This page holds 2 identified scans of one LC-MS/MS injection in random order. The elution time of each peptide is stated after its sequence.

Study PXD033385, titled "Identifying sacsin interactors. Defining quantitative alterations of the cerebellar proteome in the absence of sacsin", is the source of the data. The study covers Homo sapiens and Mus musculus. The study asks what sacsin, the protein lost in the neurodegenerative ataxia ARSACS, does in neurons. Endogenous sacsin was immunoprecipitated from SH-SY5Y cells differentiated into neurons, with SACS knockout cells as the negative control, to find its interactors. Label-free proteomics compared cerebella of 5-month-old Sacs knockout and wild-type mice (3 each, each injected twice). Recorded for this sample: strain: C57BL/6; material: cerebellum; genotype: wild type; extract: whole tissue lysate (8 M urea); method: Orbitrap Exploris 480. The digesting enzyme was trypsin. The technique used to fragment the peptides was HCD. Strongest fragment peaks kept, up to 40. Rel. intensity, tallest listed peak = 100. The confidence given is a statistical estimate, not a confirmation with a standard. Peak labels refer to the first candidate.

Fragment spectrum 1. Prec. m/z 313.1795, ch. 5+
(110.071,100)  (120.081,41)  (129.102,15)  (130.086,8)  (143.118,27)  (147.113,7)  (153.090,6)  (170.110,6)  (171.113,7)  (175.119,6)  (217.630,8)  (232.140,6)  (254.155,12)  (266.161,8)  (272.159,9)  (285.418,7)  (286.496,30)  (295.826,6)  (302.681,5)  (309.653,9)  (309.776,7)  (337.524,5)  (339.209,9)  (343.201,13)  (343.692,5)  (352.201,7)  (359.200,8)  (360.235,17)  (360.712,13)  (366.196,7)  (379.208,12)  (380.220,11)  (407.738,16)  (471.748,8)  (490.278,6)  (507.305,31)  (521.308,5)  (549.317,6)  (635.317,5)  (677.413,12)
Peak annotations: y1 147.113, y3 360.235, y4 507.305, y4^2 254.155, y6 677.413, y6^2 339.209, y7^2 407.738, y7^3 272.159, y9^2 521.308, y10^3 380.220, b2 266.161, b6 635.317, b8^3 295.826, b9^2 471.748, y1-H2O 129.102, y1-NH3 130.086, y4-NH3 490.278, b6-NH3^2 309.653, b7-NH3^2 366.196, parent-NH3^5 309.776, int(GL-CO) 143.118, int(GL) 171.113, imm(H) 110.071, imm(F) 120.081
Call: HKTGPNLHGLFGRK (confidence 99%)
Elution time: 21.7 minutes

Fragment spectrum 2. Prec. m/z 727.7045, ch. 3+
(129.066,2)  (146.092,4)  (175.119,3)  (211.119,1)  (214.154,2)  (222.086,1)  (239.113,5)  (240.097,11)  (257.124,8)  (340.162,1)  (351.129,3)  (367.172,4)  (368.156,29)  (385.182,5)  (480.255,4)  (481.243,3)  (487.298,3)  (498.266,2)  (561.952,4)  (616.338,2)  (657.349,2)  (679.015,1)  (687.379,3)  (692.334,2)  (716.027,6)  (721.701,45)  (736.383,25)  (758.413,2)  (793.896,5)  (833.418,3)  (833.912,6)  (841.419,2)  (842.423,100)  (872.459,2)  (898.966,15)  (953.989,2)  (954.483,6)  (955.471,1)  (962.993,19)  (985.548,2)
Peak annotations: y1 175.119, y4 487.298, y5 616.338, y6 687.379, y7 758.413, y8 872.459, y9 985.548, y12^2 657.349, y14^2 736.383, y15^2 793.896, y16^2 842.423, y17^2 898.966, y18^2 962.993, b2 257.124, b3 385.182, b4 498.266, y16-H2O^2 833.418, y16-NH3^2 833.912, y18-H2O^2 953.989, y18-NH3^2 954.483, b2-H2O 239.113, b2-NH3 240.097, b3-H2O 367.172, b3-NH3 368.156, b4-H2O 480.255, b4-NH3 481.243, b6-H2O 692.334, parent-H2O^3 721.701
Call: QQQLPDGTGRDLNAAEALQR (confidence 99%)
Elution time: 39.9 minutes